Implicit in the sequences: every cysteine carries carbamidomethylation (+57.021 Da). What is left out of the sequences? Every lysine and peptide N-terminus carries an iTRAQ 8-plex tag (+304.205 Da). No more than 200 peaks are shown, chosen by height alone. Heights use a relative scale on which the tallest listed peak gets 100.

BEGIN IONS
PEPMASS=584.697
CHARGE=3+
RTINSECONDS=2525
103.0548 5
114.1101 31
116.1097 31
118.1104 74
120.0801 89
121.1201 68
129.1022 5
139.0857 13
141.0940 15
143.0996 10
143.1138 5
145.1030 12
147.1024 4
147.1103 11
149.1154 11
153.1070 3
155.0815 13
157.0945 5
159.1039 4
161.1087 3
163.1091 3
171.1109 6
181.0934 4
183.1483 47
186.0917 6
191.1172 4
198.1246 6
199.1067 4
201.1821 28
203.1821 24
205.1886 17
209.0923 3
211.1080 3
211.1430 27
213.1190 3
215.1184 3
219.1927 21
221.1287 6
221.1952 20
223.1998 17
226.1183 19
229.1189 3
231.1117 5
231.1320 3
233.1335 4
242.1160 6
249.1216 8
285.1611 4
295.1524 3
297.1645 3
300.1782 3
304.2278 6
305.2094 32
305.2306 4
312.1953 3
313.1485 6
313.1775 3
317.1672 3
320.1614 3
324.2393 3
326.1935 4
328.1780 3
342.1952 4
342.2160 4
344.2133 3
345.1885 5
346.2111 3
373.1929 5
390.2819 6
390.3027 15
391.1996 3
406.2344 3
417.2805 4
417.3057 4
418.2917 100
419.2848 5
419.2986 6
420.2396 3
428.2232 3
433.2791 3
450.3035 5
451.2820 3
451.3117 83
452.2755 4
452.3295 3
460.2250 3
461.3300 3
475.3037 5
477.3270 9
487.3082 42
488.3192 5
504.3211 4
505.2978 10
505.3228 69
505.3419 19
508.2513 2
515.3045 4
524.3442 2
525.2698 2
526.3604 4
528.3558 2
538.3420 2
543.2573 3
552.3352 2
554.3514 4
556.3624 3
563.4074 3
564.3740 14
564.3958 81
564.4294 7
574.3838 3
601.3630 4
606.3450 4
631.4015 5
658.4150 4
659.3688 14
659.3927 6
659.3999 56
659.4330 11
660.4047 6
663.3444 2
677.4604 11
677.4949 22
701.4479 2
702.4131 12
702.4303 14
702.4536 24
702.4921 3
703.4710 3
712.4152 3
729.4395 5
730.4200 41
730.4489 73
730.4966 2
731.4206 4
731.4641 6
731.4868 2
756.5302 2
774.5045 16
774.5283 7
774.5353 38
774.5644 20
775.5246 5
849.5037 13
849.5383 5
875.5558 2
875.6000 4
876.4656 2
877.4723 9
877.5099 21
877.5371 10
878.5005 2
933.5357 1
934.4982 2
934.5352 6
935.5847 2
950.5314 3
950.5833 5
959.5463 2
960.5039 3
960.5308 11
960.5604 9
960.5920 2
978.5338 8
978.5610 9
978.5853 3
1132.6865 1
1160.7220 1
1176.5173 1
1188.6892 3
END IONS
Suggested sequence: ISPGAFTPLLK (confidence 0.99)
Calculated monoisotopic mass: 1751.0807 Da | Neutral mass: 1751.069 Da | Stretches of unproven order: P3-G4
Marked peaks: 451.3117 -> y1, 564.3958 -> y2, 677.4949 -> y3, 774.5353 -> y4, 875.6000 -> y5, 418.2917 -> b1, 505.3228 -> b2, 659.3999 -> b4, 730.4489 -> b5, 877.5099 -> b6, 978.5610 -> b7, 1188.6892 -> b9, 756.5302 -> y4-H2O, 538.3420 -> y7-H2O(2+), 1132.6865 -> y8-H2O, 659.3927 -> y10-NH3(2+), 487.3082 -> b2-H2O, 712.4152 -> b5-H2O, 960.5308 -> b7-H2O, 390.3027 -> a1, 477.3270 -> a2, 574.3838 -> a3, 631.4015 -> a4, 849.5037 -> a6, 155.0815 -> int(PG), 171.1109 -> int(TP-CO), 183.1483 -> int(PL-CO), 199.1067 -> int(TP), 211.1430 -> int(PL), 221.1287 -> int(FT-CO), 226.1183 -> int(PGA), 231.1117 -> int(FT-H2O), 249.1216 -> int(FT), 313.1485 -> int(SPGA), 320.1614 -> int(AFT), 305.2094 -> whole tag, 114.1101 -> reporter, 116.1097 -> reporter, 118.1104 -> reporter, 121.1201 -> reporter, 419.2986 -> b1 iso1, 660.4047 -> b4 iso1

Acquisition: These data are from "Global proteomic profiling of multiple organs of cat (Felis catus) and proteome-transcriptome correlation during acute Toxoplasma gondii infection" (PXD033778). Sampled organism(s): Felis catus. Recorded for this sample: time: 7 days post-infection. The proteins underwent trypsin digestion. Spectra from TripleTOF 5600.